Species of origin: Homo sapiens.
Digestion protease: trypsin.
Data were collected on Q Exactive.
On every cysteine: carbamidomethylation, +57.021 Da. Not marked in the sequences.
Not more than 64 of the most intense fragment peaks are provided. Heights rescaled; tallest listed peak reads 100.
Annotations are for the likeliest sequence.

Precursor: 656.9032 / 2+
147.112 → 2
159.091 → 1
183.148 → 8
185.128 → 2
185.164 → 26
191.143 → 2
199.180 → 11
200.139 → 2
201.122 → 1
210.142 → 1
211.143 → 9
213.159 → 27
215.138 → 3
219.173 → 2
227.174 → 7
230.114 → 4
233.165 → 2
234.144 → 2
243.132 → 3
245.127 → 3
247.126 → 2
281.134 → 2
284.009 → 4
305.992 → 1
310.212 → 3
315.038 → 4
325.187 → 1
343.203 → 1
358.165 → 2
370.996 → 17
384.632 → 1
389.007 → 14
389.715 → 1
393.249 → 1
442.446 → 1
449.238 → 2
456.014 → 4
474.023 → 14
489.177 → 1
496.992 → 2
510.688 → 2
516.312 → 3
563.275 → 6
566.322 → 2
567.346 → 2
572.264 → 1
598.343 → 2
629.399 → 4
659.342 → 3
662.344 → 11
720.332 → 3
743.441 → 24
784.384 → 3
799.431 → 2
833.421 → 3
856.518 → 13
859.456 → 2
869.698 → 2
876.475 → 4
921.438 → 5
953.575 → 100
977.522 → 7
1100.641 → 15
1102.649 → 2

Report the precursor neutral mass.
Result 1311.792 Da; calc: (m/z − 1.00728) × 2.

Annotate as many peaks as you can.
147.112,y1
183.148,internal-PL-CO
185.164,a2
200.139,y2-H2O
201.122,y2-NH3
211.143,internal-PL
213.159,b2
245.127,internal-FP
325.187,internal-PLN
516.312,y5
629.399,y6
743.441,y7
856.518,y8
953.575,y9
1100.641,y10

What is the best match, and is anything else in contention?
VLFPLNLQLGAK
Estimated confidence: 99%
Next best: none

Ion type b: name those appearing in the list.
b2.

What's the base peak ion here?
m/z 953.575 = y9; the last 9 residues (PLNLQLGAK), charge 1+.

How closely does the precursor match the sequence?
m/z calculated: 656.9030. Resulting error: +0.3 ppm.

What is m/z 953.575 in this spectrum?
The ion y9 gives the peak at m/z 953.575; it corresponds to the last 9 residues (PLNLQLGAK), charge 1+.